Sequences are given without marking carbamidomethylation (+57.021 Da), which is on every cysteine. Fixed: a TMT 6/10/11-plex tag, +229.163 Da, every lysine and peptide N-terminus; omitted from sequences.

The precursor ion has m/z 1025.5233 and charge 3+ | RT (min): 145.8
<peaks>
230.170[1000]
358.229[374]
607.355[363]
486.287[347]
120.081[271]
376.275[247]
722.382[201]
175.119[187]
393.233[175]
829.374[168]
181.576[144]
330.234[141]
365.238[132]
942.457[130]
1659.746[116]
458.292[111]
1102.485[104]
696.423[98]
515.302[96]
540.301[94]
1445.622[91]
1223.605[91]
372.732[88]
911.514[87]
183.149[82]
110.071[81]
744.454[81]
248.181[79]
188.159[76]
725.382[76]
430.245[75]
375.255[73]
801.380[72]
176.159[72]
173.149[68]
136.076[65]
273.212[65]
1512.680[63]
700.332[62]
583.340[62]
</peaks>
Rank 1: QQPITNFLFEDFVEVDDRM[+15.9949]EK 90%
Mods: oxidation on M19 | Formula: C132[13C]8H214N30[15N]2O43S | Intensity explained: 47% | Cleavages seen: 6 of 20 | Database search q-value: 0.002 | Organism: Mus musculus | Measured neutral mass: 3073.548 Da | Order not fixed by the main ion series: T5-N6, F7-E20
Identified fragments:
- y1, 376.275
- b1, 358.229
- b2, 486.287
- b3, 583.340
- b4, 696.423
- b6, 911.514
- y4-CH4SO, 744.454
- a1, 330.234
- a2, 458.292
- imm. F, 120.081
- cleaved tag, 230.170
Likely co-fragmented peptide: YFCELCLDDTLFAR (2+, m/z 1026.49): y1 175.119, b2 540.301, y5 607.355, b3 700.332, y6 722.382, b4 829.374, b5 942.457, b6 1102.485, y10 1223.605, b9 1445.622, y12 1512.680, y13 1659.746

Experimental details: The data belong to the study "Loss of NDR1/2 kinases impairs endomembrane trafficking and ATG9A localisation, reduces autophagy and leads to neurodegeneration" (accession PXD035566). organism=Mus musculus. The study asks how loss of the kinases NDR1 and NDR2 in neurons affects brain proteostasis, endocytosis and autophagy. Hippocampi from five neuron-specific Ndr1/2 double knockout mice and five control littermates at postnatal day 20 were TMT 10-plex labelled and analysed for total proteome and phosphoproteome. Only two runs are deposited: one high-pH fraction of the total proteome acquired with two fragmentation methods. Sample conditions: strain: C57BL/6J background; material: hippocampus; time: postnatal day 20; extract: total proteome (phospho-enrichment flow-through), high-pH reversed-phase fraction; tmt mix: 5 control and 5 Ndr1/2 double knockout hippocampi; fraction: high-pH fraction 4. The protease here was trypsin. Run on Orbitrap Eclipse, fragmented with HCD.